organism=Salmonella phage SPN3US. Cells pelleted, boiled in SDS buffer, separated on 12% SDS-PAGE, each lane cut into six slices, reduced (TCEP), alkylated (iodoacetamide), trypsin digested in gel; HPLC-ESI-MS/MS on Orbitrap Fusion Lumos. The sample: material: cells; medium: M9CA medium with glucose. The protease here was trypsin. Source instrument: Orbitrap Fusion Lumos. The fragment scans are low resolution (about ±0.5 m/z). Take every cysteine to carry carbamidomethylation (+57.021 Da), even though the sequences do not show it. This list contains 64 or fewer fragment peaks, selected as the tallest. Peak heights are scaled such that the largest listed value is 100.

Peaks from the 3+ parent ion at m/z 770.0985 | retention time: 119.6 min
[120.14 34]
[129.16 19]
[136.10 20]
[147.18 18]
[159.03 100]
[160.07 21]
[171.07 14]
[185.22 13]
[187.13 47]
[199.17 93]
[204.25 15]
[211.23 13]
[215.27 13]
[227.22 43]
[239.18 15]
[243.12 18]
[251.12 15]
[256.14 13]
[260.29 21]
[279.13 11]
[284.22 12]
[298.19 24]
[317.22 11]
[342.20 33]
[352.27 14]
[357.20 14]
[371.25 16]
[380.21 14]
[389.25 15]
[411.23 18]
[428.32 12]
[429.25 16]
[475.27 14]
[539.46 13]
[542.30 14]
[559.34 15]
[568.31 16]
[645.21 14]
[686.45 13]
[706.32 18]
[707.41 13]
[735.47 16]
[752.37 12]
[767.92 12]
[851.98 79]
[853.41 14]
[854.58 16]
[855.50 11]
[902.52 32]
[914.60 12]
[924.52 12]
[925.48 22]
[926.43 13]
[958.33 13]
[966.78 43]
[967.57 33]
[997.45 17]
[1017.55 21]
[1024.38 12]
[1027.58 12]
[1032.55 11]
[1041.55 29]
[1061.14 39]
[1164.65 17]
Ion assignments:
147.18  y_1
260.29  y_2
389.25  y_3
686.45  y_6
914.60  y_8
1027.58  y_9
1164.65  y_10
767.92  y_13++
851.98  y_15++
902.52  y_16++
1041.55  y_18++
227.22  b_2
342.20  b_3
129.16  y_1-H2O
371.25  y_3-H2O
199.17  a_2
136.10  immonium Y
Peptide: LLDYTPAEIQHLIDLAIELK (prob. 99%)
Molecular formula: C107H174N24O32
Matched intensity: 35%
Backbone bonds with an ion: 12 of 19
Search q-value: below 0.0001
Neutral mass: 2307.274 Da
Residues whose order the peaks leave open: P6-A7, E8-Q10, I13-D14, L15-I17